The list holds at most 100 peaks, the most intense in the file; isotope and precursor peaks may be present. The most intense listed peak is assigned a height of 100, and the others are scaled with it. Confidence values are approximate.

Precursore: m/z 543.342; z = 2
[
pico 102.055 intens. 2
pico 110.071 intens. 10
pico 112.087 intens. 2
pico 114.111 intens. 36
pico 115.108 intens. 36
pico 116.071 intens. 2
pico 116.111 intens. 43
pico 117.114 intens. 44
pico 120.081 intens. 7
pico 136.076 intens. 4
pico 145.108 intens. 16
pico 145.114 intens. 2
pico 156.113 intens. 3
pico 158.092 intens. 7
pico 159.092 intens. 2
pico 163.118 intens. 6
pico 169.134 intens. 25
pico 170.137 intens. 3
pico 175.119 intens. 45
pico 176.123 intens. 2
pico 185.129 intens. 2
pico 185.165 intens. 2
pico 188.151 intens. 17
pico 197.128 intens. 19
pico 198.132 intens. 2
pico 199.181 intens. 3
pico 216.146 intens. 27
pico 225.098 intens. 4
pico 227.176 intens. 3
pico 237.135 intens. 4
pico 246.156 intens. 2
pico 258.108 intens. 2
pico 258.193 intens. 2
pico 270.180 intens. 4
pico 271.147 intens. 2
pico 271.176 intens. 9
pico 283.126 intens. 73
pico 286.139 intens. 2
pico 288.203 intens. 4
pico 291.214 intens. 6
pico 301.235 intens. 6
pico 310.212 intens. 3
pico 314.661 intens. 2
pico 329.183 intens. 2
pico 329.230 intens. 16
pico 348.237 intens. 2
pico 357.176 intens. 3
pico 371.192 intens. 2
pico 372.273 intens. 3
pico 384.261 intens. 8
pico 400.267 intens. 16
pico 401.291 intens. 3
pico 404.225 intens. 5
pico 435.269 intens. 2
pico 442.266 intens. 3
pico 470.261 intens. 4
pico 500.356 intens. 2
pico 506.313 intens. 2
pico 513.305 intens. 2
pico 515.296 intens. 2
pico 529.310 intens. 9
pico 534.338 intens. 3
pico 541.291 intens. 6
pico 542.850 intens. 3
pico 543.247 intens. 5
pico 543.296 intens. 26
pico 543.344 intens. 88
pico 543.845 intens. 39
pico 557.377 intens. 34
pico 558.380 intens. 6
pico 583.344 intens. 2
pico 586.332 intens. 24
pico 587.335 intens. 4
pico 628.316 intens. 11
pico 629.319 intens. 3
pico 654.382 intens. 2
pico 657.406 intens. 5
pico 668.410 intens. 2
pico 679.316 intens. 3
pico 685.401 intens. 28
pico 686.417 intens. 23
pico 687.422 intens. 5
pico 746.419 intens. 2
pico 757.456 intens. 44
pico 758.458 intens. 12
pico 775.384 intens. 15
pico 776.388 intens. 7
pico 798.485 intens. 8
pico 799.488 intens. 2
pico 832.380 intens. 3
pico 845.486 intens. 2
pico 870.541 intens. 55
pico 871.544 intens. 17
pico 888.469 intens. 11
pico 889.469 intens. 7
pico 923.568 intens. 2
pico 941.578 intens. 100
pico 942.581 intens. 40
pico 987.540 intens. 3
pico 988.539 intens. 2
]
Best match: (+144.10)-ALAEGVLLR - 99%
Formula: C46[13C]3H88N13[15N]O13
Matched intensity: 62%
Backbone bonds with an ion: 8 of 8
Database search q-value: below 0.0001
Order taken from the database: none
Assignments: 175.119 [y1+], 288.203 [y2+], 401.291 [y3+], 500.356 [y4+], 557.377 [y5+], 686.417 [y6+], 757.456 [y7+], 870.541 [y8+], 216.146 [b1+], 329.230 [b2+], 400.267 [b3+], 529.310 [b4+], 586.332 [b5+], 685.401 [b6+], 798.485 [b7+], 158.092 [y1-NH3+], 271.176 [y2-NH3+], 384.261 [y3-NH3+], 668.410 [y6-H2O+], 188.151 [a1+], 301.235 [a2+], 372.273 [a3+], 657.406 [a6+], 534.338 [precursor-H2O++], 543.344 [precursor++], 185.129 [int LA], 199.181 [int LL-CO], 227.176 [int LL], 258.108 [int AEG], 270.180 [int GVL], 286.139 [int EGV], 357.176 [int AEGV], 371.192 [int LAEG], 102.055 [imm. E], 112.087 [imm. R-NH3], 145.108 [intact tag], 114.111 [tag reporter], 115.108 [tag reporter], 116.111 [tag reporter], 117.114 [tag reporter], 176.123 [y1+ isotope], 543.845 [precursor++ isotope], 558.380 [y5+ isotope], 587.335 [b5+ isotope], 687.422 [y6+ isotope], 758.458 [y7+ isotope], 799.488 [b7+ isotope], 871.544 [y8+ isotope]

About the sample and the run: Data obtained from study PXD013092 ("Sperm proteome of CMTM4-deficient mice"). Sample species: Mus musculus. Conditions of this sample: material: sperm; itraq mix: Cmtm4 knockout and wild type. Cleavage enzyme: trypsin. Spectra from Q Exactive.